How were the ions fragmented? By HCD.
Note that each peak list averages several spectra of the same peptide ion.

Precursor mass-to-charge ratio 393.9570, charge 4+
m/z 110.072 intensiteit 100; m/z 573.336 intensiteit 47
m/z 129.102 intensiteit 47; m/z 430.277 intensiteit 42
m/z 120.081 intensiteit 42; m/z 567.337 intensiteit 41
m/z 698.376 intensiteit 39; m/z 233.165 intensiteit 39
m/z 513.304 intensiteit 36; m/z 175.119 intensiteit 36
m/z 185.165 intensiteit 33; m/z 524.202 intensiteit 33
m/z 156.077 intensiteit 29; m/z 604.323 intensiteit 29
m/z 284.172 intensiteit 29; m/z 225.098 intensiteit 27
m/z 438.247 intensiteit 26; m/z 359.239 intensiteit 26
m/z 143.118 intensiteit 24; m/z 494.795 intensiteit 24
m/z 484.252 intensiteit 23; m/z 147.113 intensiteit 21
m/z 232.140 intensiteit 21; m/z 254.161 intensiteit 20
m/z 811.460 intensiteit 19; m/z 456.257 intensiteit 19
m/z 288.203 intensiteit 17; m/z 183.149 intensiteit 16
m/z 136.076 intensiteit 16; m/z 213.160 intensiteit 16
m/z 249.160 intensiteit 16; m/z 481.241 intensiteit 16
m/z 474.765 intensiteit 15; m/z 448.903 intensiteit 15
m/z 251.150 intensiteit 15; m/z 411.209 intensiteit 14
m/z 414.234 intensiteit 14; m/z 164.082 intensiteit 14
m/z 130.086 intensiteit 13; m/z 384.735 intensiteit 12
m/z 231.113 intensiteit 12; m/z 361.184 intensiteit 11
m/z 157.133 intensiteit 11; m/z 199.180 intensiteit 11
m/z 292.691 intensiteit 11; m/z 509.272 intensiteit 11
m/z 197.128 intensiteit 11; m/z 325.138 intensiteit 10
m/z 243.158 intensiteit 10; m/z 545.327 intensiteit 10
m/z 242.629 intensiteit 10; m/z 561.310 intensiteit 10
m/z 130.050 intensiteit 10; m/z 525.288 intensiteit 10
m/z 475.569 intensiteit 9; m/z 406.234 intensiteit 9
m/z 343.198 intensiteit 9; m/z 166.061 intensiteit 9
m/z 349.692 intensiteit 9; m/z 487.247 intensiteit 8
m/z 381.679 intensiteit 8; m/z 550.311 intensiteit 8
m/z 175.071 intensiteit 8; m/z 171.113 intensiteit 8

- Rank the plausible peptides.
  LN[Deamidated]HSATHLMHAALR
Conf.: very strong

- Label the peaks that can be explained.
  {"imm H": 110.072, "y1": 175.119, "y5²⁺": 284.172, "y2": 288.203, "y6²⁺": 349.692, "y3": 359.239, "b7²⁺": 381.679, "y7²⁺": 406.234, "y4": 430.277, "y12³⁺": 448.903, "y8²⁺": 474.765, "y13³⁺": 487.247, "y9²⁺": 525.288, "y5-NH3": 550.311, "y5": 567.337, "y11²⁺": 604.323, "y6": 698.376, "y7": 811.460}